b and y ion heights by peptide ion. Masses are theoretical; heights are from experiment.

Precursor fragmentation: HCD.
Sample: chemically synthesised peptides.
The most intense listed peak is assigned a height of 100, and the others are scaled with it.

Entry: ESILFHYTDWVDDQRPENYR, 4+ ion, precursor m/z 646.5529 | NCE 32
175.1190	11% = y1+
217.0819	7% = b2+
330.1660	2% = b3+
339.6639	1% = y5++
417.7145	2% = y6++
452.2252	5% = y3+
481.7438	100% = y7++
539.2573	35% = y8++
596.7707	92% = y9++
646.3049	50% = y10++
646.8010	35% = b10++
665.2978	31% = y15+++
678.3206	14% = y5+
714.3206	12% = y16+++
739.3445	34% = y11++
752.0153	12% = y17+++
796.8580	16% = y12++
847.3819	29% = y13++
928.9136	43% = y14++
991.4883	3% = b8+
997.4430	8% = y15++

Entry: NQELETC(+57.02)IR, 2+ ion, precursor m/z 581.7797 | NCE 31
175.1190	10% = y1+
243.1088	45% = b2+
288.2030	5% = y2+
372.1514	26% = b3+
448.2337	11% = y3+
485.2354	2% = b4+
524.7582	1% = y8++
549.2814	44% = y4+
678.3239	64% = y5+
791.4080	80% = y6+
920.4506	100% = y7+

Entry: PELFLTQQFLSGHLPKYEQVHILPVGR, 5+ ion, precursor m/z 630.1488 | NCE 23
214.6344	3% = y4++
227.1026	10% = b2+
340.1867	11% = b3+
396.2480	3% = y7++
428.2616	13% = y4+
437.5787	1% = y11+++
445.7822	1% = y8++
487.2551	17% = b4+
509.8115	1% = y9++
512.6279	2% = y13+++
541.3456	5% = y5+
550.3226	1% = y14+++
574.3328	1% = y10++
596.0089	2% = y15+++
600.3392	40% = b5+
615.0161	15% = y16+++
644.0268	59% = y17+++
654.4297	3% = y6+
681.7214	100% = y18+++
701.3868	16% = b6+
730.7443	98% = y19+++
768.4383	16% = y13++
773.4304	56% = y20+++
791.4886	1% = y7+
806.4301	1% = b14++
816.1166	8% = y21+++
824.9803	1% = y14++
829.4454	7% = b7+
831.7690	1% = b21+++
849.7992	2% = y22+++
939.5093	1% = b24+++
957.5040	11% = b8+
965.5365	1% = y17++
1104.5724	3% = b9+

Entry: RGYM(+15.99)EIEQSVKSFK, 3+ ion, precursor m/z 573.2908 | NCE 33
147.1128	20% = y1+
214.1299	1% = b2+
255.1577	1% = y4++
262.6179	25% = b4++
294.1812	8% = y2+
304.6920	2% = y5++
327.1392	35% = b5++
348.2080	8% = y6++
377.1932	24% = b3+
381.2133	29% = y3+
383.6812	6% = b6++
412.2372	7% = y7++
448.2025	4% = b7++
476.7585	6% = y8++
509.3082	22% = y4+
512.2318	1% = b8++
524.2286	37% = b4+
533.3006	3% = y9++
555.7479	2% = b9++
597.8219	1% = y10++
608.3766	14% = y5+
653.2712	100% = b5+
695.4086	34% = y6+
712.8456	4% = b12++
766.3552	24% = b6+
786.3798	1% = b13++
823.4672	19% = y7+
895.3978	17% = b7+
952.5098	24% = y8+
1023.4564	3% = b8+
1065.5939	2% = y9+
1110.4884	2% = b9+
1209.5569	3% = b10+

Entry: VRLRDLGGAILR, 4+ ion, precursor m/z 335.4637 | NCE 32
175.1190	53% = y1+
201.1472	4% = y3++
256.1768	3% = b2+
288.2030	100% = y2+
320.6981	38% = b5++
401.2871	24% = y3+
405.7509	12% = b7++
434.2616	54% = b8++
469.7802	12% = b9++
867.5159	5% = b8+

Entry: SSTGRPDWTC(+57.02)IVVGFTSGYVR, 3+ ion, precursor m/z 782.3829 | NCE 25
175.1190	3% = y1+
274.1874	2% = y2+
415.2138	2% = y7++
437.2507	2% = y3+
493.2587	7% = y9++
494.2722	9% = y4+
574.7431	25% = b10++
581.3042	16% = y5+
586.2944	3% = b6+
631.2852	48% = b11++
680.8193	48% = b12++
682.3519	23% = y6+
730.3536	16% = b13++
758.8643	6% = b14++
829.4203	28% = y7+
882.9223	3% = b16++
886.4418	100% = y8+
985.5101	55% = y9+
988.4483	6% = b9+
1084.5786	22% = y10+
1148.4789	10% = b10+
1261.5630	14% = b11+
1360.6315	11% = b12+

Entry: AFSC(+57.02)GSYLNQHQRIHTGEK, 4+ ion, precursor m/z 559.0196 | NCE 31
147.1128	10% = y1+
219.1128	25% = b2+
306.1448	4% = b3+
333.1768	5% = y3+
434.2245	10% = y4+
484.7672	5% = y8++
487.5954	4% = y12+++
541.9498	7% = y13+++
553.2967	11% = y9++
570.9605	7% = y14+++
571.2834	6% = y5+
589.9677	22% = y15+++
617.3260	5% = y10++
643.3112	29% = y16+++
672.3219	18% = y17+++
674.3475	30% = y11++
696.3219	1% = b18+++
730.8895	29% = y12++
812.4211	27% = y13++
840.4686	2% = y7+
855.9371	20% = y14++
884.4479	100% = y15++
964.4632	4% = y16++
1007.9792	1% = y17++
1105.5861	1% = y9+

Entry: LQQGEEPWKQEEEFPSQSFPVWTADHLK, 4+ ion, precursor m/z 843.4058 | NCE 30
147.1128	2% = y1+
242.1499	34% = b2+
260.1969	4% = y2+
370.2085	9% = b3+
397.2558	17% = y3+
435.7271	2% = y7++
512.2827	6% = y4+
533.7877	26% = y9++
556.2725	2% = b5+
583.3198	10% = y5+
607.3218	6% = y10++
677.3253	2% = b11++
684.3675	24% = y6+
685.3151	7% = b6+
741.8466	2% = b12++
758.3832	1% = y13++
806.3679	12% = b13++
870.4468	46% = y7+
879.9021	7% = b14++
928.4285	5% = b15++
968.4472	4% = b8+
969.5153	15% = y8+
1066.5680	100% = y9+
1075.5035	6% = b27+++
1079.4899	2% = b18++
1213.6365	9% = y10+
1300.6685	12% = y11+
1482.6859	2% = b12+
1612.7516	4% = b27++
1612.8118	4% = y14+
1758.7970	3% = b14+

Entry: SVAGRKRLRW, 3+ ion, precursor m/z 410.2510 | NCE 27
187.1077	20% = b2+
205.0972	31% = y1+
378.2354	4% = b7++
379.7428	5% = y5++
474.2823	4% = y3+
486.3041	7% = y7++
521.8227	100% = y8++
571.3569	5% = y9++

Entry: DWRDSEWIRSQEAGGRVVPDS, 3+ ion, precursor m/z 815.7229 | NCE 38
106.0499	10% = y1+
221.0768	9% = y2+
302.1135	23% = b2+
318.1296	100% = y3+
458.2146	31% = b3+
573.2416	22% = b4+
622.7940	17% = b9++
679.3445	20% = y13++
730.3393	10% = b11++
735.8866	14% = y14++
786.4105	30% = y8+
789.3162	51% = b6+
794.8606	20% = b12++
828.9263	55% = y15++
857.4476	45% = y9+
893.4476	22% = y16++
936.9636	49% = y17++
975.3955	36% = b7+
986.4902	32% = y10+
994.4771	44% = y18++
1064.5195	21% = b18++
1114.5487	12% = y11+
1201.5808	26% = y12+